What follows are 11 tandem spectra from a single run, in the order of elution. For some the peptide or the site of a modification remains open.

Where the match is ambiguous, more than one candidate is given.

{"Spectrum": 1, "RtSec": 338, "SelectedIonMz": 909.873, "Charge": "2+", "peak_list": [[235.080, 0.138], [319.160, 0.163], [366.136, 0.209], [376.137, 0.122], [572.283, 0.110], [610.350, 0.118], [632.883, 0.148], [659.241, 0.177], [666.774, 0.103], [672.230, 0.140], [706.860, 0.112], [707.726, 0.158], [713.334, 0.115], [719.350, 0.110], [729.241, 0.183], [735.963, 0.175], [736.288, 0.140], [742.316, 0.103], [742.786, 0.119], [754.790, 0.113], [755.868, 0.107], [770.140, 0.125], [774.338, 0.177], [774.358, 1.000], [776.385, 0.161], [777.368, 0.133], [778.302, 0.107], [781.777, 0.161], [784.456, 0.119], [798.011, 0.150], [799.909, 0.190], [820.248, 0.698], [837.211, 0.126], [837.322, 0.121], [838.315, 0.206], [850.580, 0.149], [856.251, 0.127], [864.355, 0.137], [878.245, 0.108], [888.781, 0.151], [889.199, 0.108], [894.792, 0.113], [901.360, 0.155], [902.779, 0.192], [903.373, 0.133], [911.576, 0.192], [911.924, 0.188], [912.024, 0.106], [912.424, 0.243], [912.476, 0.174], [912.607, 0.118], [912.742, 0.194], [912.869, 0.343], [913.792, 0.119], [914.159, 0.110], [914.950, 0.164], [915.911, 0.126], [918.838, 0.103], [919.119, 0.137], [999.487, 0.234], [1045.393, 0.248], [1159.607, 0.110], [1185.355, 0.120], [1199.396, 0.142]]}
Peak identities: no ion series assigned
Candidate: no reliable match
Observed mass: 1817.731 Da

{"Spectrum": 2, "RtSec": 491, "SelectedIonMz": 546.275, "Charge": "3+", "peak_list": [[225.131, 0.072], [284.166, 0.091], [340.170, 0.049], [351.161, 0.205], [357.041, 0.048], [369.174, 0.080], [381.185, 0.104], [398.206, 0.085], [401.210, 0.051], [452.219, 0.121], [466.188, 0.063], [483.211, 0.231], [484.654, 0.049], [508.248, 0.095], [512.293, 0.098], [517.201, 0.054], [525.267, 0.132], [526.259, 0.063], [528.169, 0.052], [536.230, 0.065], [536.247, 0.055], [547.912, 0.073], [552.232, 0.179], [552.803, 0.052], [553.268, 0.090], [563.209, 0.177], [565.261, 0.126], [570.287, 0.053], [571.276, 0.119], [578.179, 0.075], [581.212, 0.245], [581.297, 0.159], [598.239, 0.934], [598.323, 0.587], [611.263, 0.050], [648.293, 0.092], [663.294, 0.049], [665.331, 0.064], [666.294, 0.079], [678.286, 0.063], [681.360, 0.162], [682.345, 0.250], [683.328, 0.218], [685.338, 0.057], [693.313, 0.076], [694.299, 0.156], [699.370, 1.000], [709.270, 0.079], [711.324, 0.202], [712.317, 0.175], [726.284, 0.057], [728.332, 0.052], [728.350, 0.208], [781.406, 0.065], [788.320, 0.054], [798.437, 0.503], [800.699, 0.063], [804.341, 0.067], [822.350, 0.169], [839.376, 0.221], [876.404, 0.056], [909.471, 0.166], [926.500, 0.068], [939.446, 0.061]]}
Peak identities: [(284.166, "y_2"), (351.161, "b_3-H2O"), (369.174, "b_3"), (381.185, "y_3-NH3"), (398.206, "y_3"), (452.219, "SLNH internal"), (466.188, "b_4-NH3"), (483.211, "b_4"), (581.212, "b_5-NH3"), (581.297, "y_5-NH3"), (598.239, "b_5"), (598.323, "y_5"), (681.360, "y_6-H2O"), (682.345, "y_6-NH3"), (683.328, "a_6"), (693.313, "b_6-H2O"), (694.299, "b_6-NH3"), (699.370, "y_6"), (711.324, "b_6"), (781.406, "y_7-NH3"), (798.437, "y_7"), (822.350, "b_7-NH3"), (839.376, "b_7"), (909.471, "y_8-NH3"), (926.500, "y_8")]
Candidate: (-18.01)-EKENDLQVTSLNHK
Posterior probability: 75%
Observed mass: 1635.803 Da

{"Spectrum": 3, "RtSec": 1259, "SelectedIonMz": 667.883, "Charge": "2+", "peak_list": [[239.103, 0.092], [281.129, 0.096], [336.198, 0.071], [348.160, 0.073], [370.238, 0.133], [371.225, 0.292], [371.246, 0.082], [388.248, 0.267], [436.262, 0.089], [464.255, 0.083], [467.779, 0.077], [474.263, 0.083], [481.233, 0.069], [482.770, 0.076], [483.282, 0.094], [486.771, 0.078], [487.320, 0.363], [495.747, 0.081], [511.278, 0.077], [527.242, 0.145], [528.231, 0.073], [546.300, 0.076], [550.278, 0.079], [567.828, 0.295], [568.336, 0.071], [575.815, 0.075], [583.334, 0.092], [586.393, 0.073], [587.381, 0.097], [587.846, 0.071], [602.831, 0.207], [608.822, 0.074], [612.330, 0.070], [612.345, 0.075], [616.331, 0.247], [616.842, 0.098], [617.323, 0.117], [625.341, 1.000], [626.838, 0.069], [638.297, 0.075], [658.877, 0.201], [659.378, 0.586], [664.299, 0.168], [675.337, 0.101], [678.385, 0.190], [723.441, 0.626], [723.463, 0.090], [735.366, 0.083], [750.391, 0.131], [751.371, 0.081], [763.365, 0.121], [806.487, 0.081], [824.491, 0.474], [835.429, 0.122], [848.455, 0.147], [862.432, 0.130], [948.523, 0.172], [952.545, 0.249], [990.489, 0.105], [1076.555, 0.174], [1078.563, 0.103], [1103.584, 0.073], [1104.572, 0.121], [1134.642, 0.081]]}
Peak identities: [(336.198, "HVV internal"), (370.238, "y_3-H2O"), (371.225, "y_3-NH3"), (388.248, "y_3"), (464.255, "HVVQ internal"), (467.779, "y_8-H2O²⁺"), (474.263, "b_9²⁺"), (487.320, "y_4"), (511.278, "b_5"), (567.828, "y_10²⁺"), (586.393, "y_5"), (602.831, "y_11-NH3²⁺"), (612.330, "b_6"), (658.877, "p-H2O²⁺"), (659.378, "p-NH3²⁺"), (723.441, "y_6"), (806.487, "y_7-H2O"), (824.491, "y_7"), (848.455, "b_8"), (952.545, "y_8"), (1134.642, "y_10")]
Candidate: LSS(-18.01)LQTHVVQLK
Posterior probability: 85%
Matched intensity: 46%
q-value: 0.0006
Observed mass: 1333.751 Da
Order not fixed by the main ion series: L1-S2, S3-L4, Q10-K12

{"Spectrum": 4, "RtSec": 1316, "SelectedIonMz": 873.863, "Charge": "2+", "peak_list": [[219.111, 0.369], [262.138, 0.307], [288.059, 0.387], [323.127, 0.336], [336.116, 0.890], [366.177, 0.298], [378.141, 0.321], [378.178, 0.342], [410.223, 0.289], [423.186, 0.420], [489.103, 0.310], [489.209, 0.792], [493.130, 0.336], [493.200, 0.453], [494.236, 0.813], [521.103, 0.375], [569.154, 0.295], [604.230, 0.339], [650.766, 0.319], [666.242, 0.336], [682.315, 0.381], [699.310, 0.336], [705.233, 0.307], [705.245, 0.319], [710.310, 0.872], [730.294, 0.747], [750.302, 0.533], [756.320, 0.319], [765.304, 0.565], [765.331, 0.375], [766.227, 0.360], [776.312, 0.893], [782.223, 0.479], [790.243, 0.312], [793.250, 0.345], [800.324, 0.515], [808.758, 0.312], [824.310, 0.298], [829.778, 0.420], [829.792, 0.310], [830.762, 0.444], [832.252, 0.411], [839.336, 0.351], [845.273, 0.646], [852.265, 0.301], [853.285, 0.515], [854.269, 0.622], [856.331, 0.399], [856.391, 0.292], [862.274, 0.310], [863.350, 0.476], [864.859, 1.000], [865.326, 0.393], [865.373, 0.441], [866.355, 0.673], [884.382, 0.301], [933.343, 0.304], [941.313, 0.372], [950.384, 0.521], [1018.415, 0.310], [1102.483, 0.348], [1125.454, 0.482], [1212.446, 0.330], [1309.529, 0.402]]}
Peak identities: [(219.111, "b_2"), (489.209, "y_4"), (494.236, "b_5"), (682.315, "a_7"), (710.310, "b_7"), (776.312, "y_7"), (800.324, "y_16²⁺"), (863.350, "y_8"), (864.859, "p-H2O²⁺"), (866.355, "b_9-H2O"), (950.384, "y_9")]
Candidate: FAAFGESSSSGTEMNN(-17.03)K
Posterior probability: 20%
Lower-ranked matches: FAAFGESSSSGTEMN(-17.03)NK (confidence 20%)
Observed mass: 1745.711 Da

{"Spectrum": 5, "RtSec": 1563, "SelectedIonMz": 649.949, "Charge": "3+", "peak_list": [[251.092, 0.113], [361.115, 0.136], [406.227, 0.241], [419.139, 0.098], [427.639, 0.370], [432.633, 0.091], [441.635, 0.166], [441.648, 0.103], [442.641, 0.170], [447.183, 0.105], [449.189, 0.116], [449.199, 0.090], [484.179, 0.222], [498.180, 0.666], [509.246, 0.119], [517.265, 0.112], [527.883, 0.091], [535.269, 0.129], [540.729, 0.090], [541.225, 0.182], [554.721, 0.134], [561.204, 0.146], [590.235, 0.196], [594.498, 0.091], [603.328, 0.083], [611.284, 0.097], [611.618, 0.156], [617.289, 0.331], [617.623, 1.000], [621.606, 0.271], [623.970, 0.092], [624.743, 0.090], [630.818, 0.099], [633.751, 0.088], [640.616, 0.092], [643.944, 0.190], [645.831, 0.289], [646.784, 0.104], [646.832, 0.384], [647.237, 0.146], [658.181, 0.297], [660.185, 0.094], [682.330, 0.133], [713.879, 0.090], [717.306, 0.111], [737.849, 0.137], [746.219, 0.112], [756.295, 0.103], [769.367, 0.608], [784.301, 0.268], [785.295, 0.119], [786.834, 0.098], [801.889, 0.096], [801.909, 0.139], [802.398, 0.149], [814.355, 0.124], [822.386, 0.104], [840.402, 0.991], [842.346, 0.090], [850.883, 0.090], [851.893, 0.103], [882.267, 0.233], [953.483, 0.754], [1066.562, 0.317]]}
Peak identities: [(406.227, "y_4"), (432.633, "b_7-H2O²⁺"), (441.648, "b_7²⁺"), (449.199, "b_8-H3PO4²⁺"), (498.180, "b_8²⁺"), (517.265, "y_5-H2O"), (535.269, "y_5"), (554.721, "b_9²⁺"), (590.235, "b_10²⁺"), (617.289, "p-H3PO4³⁺"), (624.743, "b_11-H2O²⁺"), (633.751, "b_11²⁺"), (643.944, "p-H2O³⁺"), (645.831, "y_12²⁺"), (647.237, "b_6-H3PO4"), (658.181, "b_5"), (682.330, "y_6"), (737.849, "y_14-H3PO4²⁺"), (769.367, "y_7"), (784.301, "b_7-H3PO4"), (786.834, "y_14²⁺"), (801.909, "y_15-H3PO4²⁺"), (822.386, "y_8-H2O"), (840.402, "y_8"), (842.346, "b_15-NH3²⁺"), (850.883, "y_15²⁺"), (882.267, "b_7"), (953.483, "y_9"), (1066.562, "y_10")]
Candidate: SC(+57.02)KS(+79.97)DSHLLASFETGTK
Posterior probability: 95%
Matched intensity: 56%
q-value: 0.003
Observed mass: 1946.825 Da
Order not fixed by the main ion series: S1-C2, S4-D5, S6-H7, T14-K17

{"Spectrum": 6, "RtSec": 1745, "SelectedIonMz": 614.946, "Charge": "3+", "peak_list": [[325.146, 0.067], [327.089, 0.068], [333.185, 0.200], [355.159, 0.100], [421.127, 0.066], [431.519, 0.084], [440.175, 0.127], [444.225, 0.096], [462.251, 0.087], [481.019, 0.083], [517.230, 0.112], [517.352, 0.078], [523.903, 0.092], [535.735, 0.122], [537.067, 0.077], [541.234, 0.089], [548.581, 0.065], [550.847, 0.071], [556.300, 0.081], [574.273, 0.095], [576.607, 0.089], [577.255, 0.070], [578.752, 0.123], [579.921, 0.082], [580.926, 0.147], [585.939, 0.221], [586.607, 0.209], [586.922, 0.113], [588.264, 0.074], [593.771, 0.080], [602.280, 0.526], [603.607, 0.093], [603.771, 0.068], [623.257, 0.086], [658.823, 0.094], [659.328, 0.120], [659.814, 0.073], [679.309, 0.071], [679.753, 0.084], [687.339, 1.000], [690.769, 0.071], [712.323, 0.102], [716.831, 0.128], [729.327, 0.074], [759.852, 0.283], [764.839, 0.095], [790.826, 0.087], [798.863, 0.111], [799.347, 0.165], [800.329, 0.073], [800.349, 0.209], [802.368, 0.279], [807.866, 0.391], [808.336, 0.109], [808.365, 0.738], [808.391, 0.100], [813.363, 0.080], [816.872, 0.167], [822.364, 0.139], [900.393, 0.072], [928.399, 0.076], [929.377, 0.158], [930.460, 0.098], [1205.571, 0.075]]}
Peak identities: [(325.146, "b_3"), (333.185, "y_2"), (355.159, "PEQ internal"), (444.225, "y_3-NH3"), (541.234, "PEQW internal"), (578.752, "b_11²⁺"), (593.771, "y_10-NH3²⁺"), (602.280, "y_10²⁺"), (623.257, "b_6-NH3"), (658.823, "y_11²⁺"), (659.328, "y_11²⁺ 13C"), (687.339, "y_5"), (759.852, "y_13²⁺"), (802.368, "y_6"), (807.866, "y_14-H2O²⁺"), (808.365, "y_14-NH3²⁺"), (816.872, "y_14²⁺"), (930.460, "y_7")]
Candidate: D(-18.01)LNSDIGTDKDPEQWK
Posterior probability: 35%
Observed mass: 1841.816 Da

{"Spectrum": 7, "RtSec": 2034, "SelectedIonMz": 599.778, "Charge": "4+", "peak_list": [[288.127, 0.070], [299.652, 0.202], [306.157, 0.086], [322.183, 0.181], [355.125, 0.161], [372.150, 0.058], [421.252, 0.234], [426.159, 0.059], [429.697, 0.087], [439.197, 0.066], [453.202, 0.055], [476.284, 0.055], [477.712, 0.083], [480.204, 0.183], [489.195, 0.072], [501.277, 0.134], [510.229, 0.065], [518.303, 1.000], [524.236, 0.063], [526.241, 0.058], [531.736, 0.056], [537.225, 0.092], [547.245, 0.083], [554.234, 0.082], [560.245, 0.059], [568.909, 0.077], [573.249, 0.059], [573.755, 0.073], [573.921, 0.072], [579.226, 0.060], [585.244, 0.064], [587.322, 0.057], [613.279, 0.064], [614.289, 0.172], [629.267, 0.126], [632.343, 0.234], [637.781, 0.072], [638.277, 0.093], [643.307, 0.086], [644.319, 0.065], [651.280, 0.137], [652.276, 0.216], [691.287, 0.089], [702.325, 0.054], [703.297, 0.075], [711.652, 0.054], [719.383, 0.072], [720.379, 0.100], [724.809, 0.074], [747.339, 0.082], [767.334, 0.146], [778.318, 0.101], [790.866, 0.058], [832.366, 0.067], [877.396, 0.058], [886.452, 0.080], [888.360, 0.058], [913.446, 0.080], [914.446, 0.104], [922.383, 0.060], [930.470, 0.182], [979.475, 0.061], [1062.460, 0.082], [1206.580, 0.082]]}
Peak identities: [(322.183, "y_2"), (355.125, "b_3-NH3"), (372.150, "b_3"), (421.252, "y_3"), (426.159, "b_4-NH3"), (501.277, "y_4-NH3"), (518.303, "y_4"), (524.236, "b_5-H2O"), (526.241, "b_13³⁺"), (632.343, "y_5"), (651.280, "b_11²⁺"), (719.383, "y_6"), (724.809, "b_12²⁺"), (930.470, "y_8-H2O"), (1206.580, "y_10")]
Candidate: QENAVSHHTWE(-18.01)FQTSNPVFR
Posterior probability: 10%
Lower-ranked matches: QENAVSHHTWEFQT(-18.01)SNPVFR (confidence 10%); QENAVSHHT(-18.01)WEFQTSNPVFR (confidence 10%); QENAVS(-18.01)HHTWEFQTSNPVFR (confidence 5%)
Observed mass: 2395.083 Da

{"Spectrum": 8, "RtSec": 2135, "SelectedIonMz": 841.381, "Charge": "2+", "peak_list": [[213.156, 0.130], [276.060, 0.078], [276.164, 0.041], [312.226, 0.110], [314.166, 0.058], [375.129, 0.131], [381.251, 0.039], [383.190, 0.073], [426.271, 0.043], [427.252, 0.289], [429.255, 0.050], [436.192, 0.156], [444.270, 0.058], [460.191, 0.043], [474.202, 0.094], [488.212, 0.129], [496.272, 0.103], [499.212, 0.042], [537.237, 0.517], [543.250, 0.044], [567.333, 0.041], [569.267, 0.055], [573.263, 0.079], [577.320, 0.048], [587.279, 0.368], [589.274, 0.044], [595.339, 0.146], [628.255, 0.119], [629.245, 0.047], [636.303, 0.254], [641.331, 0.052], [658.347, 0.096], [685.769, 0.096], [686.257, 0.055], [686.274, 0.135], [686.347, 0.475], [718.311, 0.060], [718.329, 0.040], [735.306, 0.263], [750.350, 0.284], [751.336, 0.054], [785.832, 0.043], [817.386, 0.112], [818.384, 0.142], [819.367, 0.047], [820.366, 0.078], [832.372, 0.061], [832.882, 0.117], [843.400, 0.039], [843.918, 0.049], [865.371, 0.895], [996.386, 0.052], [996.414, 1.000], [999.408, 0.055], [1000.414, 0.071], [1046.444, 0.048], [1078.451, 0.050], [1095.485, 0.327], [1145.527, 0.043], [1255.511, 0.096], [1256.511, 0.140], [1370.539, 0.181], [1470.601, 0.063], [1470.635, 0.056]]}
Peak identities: [(213.156, "b_2"), (276.060, "DC(+57.02) internal"), (276.164, "y_2"), (312.226, "b_3"), (314.166, "VVD internal"), (375.129, "VDC(+57.02) internal"), (427.252, "b_4"), (436.192, "y_3"), (537.237, "y_4"), (569.267, "b_5-H2O"), (587.279, "b_5"), (628.255, "y_10²⁺"), (636.303, "y_5"), (685.769, "y_11²⁺"), (686.274, "y_11²⁺ 13C"), (686.347, "b_6"), (735.306, "y_12²⁺"), (750.350, "y_6"), (817.386, "b_7"), (832.372, "p-H2O²⁺"), (832.882, "p-NH3²⁺"), (865.371, "y_7"), (996.414, "y_8"), (1046.444, "b_9"), (1078.451, "y_9-NH3"), (1095.485, "y_9"), (1145.527, "b_10"), (1255.511, "y_10"), (1256.511, "y_10 13C"), (1370.539, "y_11")]
Candidate: LVVDC(+57.02)VMN(+0.98)NVTC(+57.02)TR
Posterior probability: 75%
Lower-ranked matches: LVVDC(+57.02)VMNN(+0.98)VTC(+57.02)TR (confidence 25%)
Observed mass: 1680.747 Da

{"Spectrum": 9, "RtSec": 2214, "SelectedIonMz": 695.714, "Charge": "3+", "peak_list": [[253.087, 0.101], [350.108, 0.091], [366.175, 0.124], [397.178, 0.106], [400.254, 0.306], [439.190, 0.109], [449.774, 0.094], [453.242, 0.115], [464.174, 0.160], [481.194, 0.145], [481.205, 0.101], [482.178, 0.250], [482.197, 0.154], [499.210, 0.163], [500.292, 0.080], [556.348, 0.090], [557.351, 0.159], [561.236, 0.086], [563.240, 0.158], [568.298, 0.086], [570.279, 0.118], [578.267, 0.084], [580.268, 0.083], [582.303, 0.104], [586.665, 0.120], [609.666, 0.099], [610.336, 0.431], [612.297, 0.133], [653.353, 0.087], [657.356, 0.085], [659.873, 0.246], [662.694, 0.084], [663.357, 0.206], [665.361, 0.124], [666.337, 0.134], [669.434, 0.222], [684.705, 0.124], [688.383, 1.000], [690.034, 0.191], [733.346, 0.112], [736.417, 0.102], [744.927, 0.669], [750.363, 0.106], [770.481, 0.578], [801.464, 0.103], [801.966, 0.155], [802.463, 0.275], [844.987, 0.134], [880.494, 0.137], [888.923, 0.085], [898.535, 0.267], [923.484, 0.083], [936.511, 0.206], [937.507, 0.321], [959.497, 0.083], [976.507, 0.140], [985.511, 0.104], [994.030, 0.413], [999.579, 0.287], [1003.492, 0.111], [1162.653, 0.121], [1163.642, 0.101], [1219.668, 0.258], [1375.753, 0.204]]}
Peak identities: [(397.178, "b_4"), (400.254, "y_4"), (449.774, "y_8²⁺"), (500.292, "y_9²⁺"), (556.348, "y_5"), (580.268, "b_6-NH3"), (586.665, "y_17³⁺"), (610.336, "y_11²⁺"), (659.873, "y_12²⁺"), (662.694, "y_19³⁺"), (669.434, "y_6"), (688.383, "y_13²⁺"), (690.034, "p-NH3³⁺"), (736.417, "y_14-NH3²⁺"), (744.927, "y_14²⁺"), (750.363, "b_8-NH3"), (770.481, "y_7"), (801.464, "y_15²⁺"), (801.966, "y_15²⁺ 13C"), (802.463, "y_15²⁺ 13C2"), (844.987, "y_16²⁺"), (898.535, "y_8"), (923.484, "b_10"), (936.511, "y_18²⁺"), (999.579, "y_9"), (1162.653, "y_10"), (1219.668, "y_11"), (1375.753, "y_13")]
Candidate: VNNS(-18.01)SLIGVGYTQTLRPGVK
Posterior probability: 80%
Lower-ranked matches: VNNSS(-18.01)LIGVGYTQTLRPGVK (confidence 10%)
Observed mass: 2084.120 Da

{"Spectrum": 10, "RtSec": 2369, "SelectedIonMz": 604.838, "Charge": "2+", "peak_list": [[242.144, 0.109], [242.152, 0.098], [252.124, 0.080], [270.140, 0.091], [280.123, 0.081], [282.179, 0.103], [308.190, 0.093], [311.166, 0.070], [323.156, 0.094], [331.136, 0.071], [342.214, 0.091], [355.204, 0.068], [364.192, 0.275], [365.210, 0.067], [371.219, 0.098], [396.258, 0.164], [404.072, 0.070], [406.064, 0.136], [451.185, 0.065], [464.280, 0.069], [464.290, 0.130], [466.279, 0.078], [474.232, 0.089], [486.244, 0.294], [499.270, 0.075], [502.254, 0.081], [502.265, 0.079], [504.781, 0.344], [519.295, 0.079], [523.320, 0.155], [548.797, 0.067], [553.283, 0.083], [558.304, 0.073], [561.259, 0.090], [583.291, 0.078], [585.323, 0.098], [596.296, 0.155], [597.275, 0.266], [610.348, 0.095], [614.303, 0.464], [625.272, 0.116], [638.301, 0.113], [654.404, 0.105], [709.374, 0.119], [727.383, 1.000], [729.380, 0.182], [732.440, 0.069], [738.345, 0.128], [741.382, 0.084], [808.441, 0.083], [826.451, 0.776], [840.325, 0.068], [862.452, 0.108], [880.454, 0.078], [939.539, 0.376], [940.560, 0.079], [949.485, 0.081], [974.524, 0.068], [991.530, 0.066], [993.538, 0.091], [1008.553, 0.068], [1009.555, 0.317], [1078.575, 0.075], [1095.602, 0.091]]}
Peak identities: [(242.144, "a_3"), (270.140, "b_3"), (282.179, "S(-18.01)LV internal"), (355.204, "y_3"), (364.192, "y_6²⁺"), (365.210, "b_4-H2O"), (464.280, "b_5-H2O"), (486.244, "y_4"), (504.781, "y_9²⁺"), (597.275, "y_5-NH3"), (614.303, "y_5"), (727.383, "y_6"), (826.451, "y_7"), (939.539, "y_8"), (991.530, "y_9-NH3"), (1008.553, "y_9")]
Candidate: LSS(-18.01)LVIQMAHK
Posterior probability: 90%
Matched intensity: 48%
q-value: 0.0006
Observed mass: 1207.661 Da
Order not fixed by the main ion series: L1-S2, A9-K11

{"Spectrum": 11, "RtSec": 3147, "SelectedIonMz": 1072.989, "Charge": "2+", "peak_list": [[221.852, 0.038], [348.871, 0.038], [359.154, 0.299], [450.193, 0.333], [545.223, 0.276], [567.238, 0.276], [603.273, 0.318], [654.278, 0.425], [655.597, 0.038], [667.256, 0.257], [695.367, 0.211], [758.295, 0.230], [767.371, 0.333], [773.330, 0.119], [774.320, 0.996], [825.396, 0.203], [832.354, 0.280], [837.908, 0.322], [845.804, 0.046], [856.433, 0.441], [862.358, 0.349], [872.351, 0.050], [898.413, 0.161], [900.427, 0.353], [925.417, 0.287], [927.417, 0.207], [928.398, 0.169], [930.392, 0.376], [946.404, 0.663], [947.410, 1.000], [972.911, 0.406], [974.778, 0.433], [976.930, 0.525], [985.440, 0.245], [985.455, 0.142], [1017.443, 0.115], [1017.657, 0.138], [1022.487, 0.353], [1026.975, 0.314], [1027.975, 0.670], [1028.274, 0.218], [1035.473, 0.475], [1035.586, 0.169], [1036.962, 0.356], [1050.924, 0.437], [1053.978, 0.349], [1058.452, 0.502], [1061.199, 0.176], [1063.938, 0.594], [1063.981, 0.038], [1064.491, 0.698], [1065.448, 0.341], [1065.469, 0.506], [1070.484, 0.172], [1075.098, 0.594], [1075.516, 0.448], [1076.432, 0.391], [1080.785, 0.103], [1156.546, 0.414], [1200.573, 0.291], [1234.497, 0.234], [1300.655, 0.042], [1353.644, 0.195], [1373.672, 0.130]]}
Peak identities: [(359.154, "y_4-NH3"), (603.273, "b_6-NH3"), (767.371, "b_7"), (774.320, "y_8"), (898.413, "b_8"), (928.398, "y_10-H2O"), (946.404, "y_10"), (976.930, "b_19-H2O²⁺"), (985.455, "b_9"), (1026.975, "b_20-NH3²⁺"), (1035.473, "b_20²⁺"), (1063.981, "p-H2O²⁺"), (1064.491, "p-NH3²⁺"), (1300.655, "b_12"), (1353.644, "b_13-H2O")]
Candidate: ALNPSHFMSTITAN(+0.98)GPENSVG
Posterior probability: 55%
Lower-ranked matches: ALNPSHFMSTITANGPEN(+0.98)SVG (confidence 25%)
Observed mass: 2143.963 Da

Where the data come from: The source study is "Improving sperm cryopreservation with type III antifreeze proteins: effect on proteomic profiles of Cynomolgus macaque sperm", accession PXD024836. Washed sperm were sonicated in lysis buffer, and protein was quantified by BCA and digested with trypsin. Peptides were separated on a 25 cm C18 column with a nanoElute UHPLC and analysed label-free on a timsTOF Pro in PASEF mode. The sample: organism: Macaca fascicularis; material: sperm. Cleaved with trypsin. Measured on timsTOF Pro.